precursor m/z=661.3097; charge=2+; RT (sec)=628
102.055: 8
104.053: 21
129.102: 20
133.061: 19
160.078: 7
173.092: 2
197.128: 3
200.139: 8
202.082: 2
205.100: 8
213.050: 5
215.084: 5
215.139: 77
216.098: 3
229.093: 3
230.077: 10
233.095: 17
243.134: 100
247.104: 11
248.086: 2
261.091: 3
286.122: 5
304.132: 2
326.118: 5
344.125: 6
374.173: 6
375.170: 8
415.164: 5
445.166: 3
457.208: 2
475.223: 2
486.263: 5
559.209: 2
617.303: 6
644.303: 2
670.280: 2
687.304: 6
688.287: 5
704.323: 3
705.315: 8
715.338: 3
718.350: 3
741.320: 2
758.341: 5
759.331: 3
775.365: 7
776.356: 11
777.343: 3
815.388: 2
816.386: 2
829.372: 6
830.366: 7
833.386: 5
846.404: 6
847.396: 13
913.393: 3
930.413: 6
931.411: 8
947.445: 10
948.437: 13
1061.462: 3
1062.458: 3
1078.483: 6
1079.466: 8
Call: LEMTAAKN(+0.98)TNNN
Certainty: 55%
Lower-ranked matches: LEMTAAKNTN(+0.98)NN, probability 35%
From protein: A-kinase anchor protein 4 (AKAP4, Q5JQC9)
Position in protein: 177-188
Fragment annotation (best match): y1 133.061 | y2 247.104 | y6 705.315 | y7 776.356 | y8 847.396 | y9 948.437 | y10 1079.466 | b2 243.134 | b3 374.173 | b4 475.223 | b6 617.303 | y2-H2O 229.093 | y2-NH3 230.077 | y3-NH3 344.125 | y4-NH3 445.166 | y5-H2O 559.209 | y6-H2O 687.304 | y6-NH3 688.287 | y7-H2O 758.341 | y7-NH3 759.331 | y8-H2O 829.372 | y8-NH3 830.366 | y9-H2O 930.413 | y9-NH3 931.411 | y10-H2O 1061.462 | y10-NH3 1062.458 | b4-H2O 457.208 | a2 215.139 | internal TA 173.092 | internal AK 200.139 | internal MT-CO 205.100 | internal MT-H2O 215.084 | internal TN 216.098 | internal MT 233.095 | internal EM 261.091 | internal MTA-H2O 286.122 | internal MTA 304.132 | internal MTAA 375.170 | imm E 102.055 | imm M 104.053

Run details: Sample source (organism): Homo sapiens. Conditions of this sample: material: ejaculated spermatozoa. Fragmentation type: HCD.